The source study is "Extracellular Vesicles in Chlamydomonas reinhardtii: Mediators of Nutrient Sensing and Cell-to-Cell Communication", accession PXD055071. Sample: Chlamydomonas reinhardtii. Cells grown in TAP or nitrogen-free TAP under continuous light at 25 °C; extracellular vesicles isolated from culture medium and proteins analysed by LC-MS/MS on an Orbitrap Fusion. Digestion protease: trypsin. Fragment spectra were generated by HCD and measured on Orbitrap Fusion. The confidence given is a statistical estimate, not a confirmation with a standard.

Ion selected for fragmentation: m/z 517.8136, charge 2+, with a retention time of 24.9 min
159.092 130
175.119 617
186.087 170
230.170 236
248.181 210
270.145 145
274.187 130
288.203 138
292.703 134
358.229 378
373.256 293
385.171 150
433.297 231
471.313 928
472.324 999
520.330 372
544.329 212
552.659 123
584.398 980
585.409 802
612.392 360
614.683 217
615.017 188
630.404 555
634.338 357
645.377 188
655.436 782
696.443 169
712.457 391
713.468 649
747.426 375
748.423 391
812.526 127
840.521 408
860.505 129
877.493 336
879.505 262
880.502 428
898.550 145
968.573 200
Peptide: (+229.16)-GAFELLR
Assignment confidence: secure, 98%
PTMs: a TMT 6/10/11-plex tag on the N-terminus | Calculated monoisotopic mass: 1033.6123 Da | Matched intensity: 16% | Organism: Chlamydomonas reinhardtii
Ions assigned:
175.119,y1
230.170,tag ion
288.203,y2
358.229,b2
634.338,b4
747.426,b5
860.505,b6
Likely interfering peptide: (+229.16)-QILAGQQIVVVR/3 at m/z 518.33, with y2 274.187, y3 373.256, b2 471.313, y4 472.324, b3 584.398, y5 585.409, b4 655.436, b5 712.457, y6 713.468, y8 898.550, b7 968.573